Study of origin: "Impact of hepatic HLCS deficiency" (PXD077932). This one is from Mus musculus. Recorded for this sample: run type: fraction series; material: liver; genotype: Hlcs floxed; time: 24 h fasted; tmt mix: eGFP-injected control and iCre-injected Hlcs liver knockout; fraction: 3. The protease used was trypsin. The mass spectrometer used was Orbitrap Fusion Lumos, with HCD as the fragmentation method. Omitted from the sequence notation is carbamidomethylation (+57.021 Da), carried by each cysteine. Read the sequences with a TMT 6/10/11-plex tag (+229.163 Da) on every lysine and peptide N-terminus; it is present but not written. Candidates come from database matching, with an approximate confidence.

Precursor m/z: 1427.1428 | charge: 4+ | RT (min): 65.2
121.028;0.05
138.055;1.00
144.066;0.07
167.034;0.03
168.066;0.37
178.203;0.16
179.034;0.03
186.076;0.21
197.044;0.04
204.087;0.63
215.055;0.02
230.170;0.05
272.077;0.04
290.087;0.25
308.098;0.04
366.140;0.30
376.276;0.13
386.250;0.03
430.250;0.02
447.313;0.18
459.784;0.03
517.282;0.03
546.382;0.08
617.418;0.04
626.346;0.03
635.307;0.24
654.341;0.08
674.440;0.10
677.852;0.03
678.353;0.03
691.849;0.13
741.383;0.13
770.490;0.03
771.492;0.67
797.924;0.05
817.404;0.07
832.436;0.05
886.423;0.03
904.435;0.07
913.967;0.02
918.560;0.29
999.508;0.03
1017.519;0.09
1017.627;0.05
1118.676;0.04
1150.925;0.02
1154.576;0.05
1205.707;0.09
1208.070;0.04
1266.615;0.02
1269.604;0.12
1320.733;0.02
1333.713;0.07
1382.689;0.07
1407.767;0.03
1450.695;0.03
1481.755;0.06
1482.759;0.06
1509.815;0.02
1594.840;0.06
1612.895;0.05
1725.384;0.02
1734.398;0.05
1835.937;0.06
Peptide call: unidentified
Measured neutral mass: 5704.542 Da